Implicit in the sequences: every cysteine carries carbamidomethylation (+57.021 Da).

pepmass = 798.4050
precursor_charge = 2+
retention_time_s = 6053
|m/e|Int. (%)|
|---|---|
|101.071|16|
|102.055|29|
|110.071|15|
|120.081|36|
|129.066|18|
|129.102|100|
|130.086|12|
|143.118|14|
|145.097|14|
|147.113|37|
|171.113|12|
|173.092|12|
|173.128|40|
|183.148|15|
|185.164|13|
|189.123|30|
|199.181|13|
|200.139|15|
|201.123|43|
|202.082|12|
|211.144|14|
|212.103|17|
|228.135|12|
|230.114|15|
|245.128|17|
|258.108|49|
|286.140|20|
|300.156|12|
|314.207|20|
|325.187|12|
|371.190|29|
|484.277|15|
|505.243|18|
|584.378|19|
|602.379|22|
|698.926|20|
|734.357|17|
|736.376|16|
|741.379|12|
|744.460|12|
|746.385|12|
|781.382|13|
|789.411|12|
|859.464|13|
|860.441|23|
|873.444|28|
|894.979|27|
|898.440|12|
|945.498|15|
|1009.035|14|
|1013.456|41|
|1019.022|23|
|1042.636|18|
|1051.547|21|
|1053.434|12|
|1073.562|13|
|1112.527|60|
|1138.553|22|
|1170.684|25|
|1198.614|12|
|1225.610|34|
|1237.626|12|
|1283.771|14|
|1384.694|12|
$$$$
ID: AGELLVDNDFLFDK - confident, 99%
Chemical formula: C73H110N16O24
Calculated monoisotopic mass: 1594.7879 Da
Mass error: +4.7 ppm
Share of listed intensity explained: 37%
Bond coverage: 6 of 13
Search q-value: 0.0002
Protein match: 2,3-bisphosphoglycerate-dependent phosphoglycerate mutase (gpmA, A0A3E4L1F6)
Protein positions: 39-52
Order taken from the database: A1-G2, D7-D13
Fragment annotation: 101.071 a2, 102.055 immonium E, 120.081 immonium F, 129.066 b2, 129.102 y1-H2O, 130.086 y1-NH3, 147.113 y1, 230.114 a3, 258.108 b3, 300.156 internal-GEL, 371.190 b4, 484.277 b5, 1013.456 y8, 1112.527 y9, 1225.610 y10

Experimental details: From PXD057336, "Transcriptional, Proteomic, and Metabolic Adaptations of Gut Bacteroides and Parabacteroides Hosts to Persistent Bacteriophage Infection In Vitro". Protease: trypsin. Spectra were recorded on Orbitrap Exploris 480 using HCD fragmentation.